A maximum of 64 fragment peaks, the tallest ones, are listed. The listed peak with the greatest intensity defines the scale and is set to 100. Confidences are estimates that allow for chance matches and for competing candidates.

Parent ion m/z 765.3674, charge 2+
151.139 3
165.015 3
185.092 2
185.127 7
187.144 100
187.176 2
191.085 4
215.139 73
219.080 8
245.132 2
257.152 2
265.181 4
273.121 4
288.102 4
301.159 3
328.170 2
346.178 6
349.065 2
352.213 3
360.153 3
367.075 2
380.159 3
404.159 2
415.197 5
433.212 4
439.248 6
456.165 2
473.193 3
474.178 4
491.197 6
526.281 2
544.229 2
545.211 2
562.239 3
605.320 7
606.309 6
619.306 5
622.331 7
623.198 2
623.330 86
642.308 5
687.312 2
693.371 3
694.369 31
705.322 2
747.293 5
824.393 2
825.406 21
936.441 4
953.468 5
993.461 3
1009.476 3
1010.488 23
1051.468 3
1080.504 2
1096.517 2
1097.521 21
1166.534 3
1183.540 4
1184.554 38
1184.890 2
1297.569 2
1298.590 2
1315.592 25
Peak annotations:
151.139: y1
185.092: PS internal
187.144: a2
191.085: MS-CO internal
215.139: b2
219.080: MS internal
245.132: LM internal
265.181: y2
273.121: SGQ internal
328.170: b3-H2O
346.178: b3
352.213: y3
360.153: SSGQ internal
404.159: SGQM internal
415.197: b4-H2O
433.212: b4
439.248: y4
526.281: y5
605.320: y6-H2O
606.309: y6-NH3
623.330: y6
687.312: b7-H2O
694.369: y7
705.322: b7
825.406: y8
936.441: y9-NH3
953.468: y9
993.461: y10-NH3
1010.488: y10
1080.504: y11-NH3
1097.521: y11
1166.534: y12-H2O
1184.554: y12
1315.592: y13
Candidate: TLMSSGQMAPSSSNK[+4.0251] (confidence 99%)
Formula: C60H100[2H]4N18O24S2 | Theoretical neutral mass: 1528.7163 Da | Intensity explained: 84% | Bond coverage: 13 of 14 | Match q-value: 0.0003 | Protein match: Proteasome adapter and scaffold protein ECM29 (ECPAS, Q5VYK3) | Protein positions: 632-646 | Order not fixed by the main ion series: T1-L2

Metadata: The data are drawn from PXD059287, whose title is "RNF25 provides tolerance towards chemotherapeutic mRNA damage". Sample: Homo sapiens. Conditions of this sample: strain: HAP1; material: cells; dose: 5 µM; time: 4 hours; extract: diGly (ubiquitin remnant) peptide enrichment. Protease for the digest: trypsin. Instrument: Q Exactive Plus; fragmentation: HCD.